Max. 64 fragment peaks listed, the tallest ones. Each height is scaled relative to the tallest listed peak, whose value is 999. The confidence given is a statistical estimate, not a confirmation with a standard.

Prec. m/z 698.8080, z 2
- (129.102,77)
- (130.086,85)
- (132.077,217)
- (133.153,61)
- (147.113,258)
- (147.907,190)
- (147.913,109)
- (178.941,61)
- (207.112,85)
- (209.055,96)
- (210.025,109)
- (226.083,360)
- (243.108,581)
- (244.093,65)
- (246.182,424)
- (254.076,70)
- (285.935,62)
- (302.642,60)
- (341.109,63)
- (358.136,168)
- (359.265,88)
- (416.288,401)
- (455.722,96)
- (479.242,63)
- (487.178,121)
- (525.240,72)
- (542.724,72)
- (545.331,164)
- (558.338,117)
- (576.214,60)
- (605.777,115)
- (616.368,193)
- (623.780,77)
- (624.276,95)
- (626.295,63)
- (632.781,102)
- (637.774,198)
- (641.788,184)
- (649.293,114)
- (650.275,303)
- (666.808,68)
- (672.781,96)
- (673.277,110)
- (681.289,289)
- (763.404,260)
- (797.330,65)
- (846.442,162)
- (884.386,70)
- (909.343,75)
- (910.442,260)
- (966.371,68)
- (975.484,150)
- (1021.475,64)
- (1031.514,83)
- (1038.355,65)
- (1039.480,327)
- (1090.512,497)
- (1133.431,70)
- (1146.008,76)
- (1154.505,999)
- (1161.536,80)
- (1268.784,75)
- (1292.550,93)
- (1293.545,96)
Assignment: NQDEM[Oxidation]M[Oxidation]AEGIVK
Chance of being right: 0.99
PTMs: oxidation on M5 and oxidation on M6
Monoisotopic mass: 1395.6010 Da
Explained intensity: 63%
Bonds covered: 11 of 11
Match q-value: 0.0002
Protein match: Citramalate synthase (cbdbA803, A0A916KMD2)
Species: Dehalococcoides mccartyi
Stretches of unproven order: none
Fragment assignments: 147.113 is y1; 246.182 is y2; 359.265 is y3; 416.288 is y4; 545.331 is y5; 616.368 is y6; 763.404 is y7; 910.442 is y8; 455.722 is y8²⁺; 1039.480 is y9; 1154.505 is y10; 641.788 is y11²⁺; 243.108 is b2; 358.136 is b3; 487.178 is b4; 1038.355 is b9; 129.102 is y1-H2O; 130.086 is y1-NH3; 846.442 is y8-CH4SO; 975.484 is y9-CH4SO; 1021.475 is y9-H2O; 1090.512 is y10-CH4SO; 632.781 is y11-H2O²⁺; 226.083 is b2-NH3; 341.109 is b3-NH3; 1133.431 is b10-H2O; 666.808 is precursor-CH4SO²⁺; 244.093 is internal QD

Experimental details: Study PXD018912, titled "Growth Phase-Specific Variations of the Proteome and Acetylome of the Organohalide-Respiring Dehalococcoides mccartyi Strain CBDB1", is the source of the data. Sampled organism(s): Dehalococcoides mccartyi CBDB1. The study examines how the proteome and the lysine acetylome of the organohalide-respiring bacterium Dehalococcoides mccartyi strain CBDB1 change across growth phases when it grows on 1,2,3-trichlorobenzene. Triplicate cultures were harvested in exponential and stationary phase. A second experiment also covered the inoculum and a control culture without electron acceptor, alongside transcript quantification of reductive dehalogenase genes. Recorded for this sample: strain: CBDB1; material: cells; medium: carbonate-buffered synthetic medium with acetate, hydrogen and 1,2,3-trichlorobenzene. Proteins were digested with trypsin.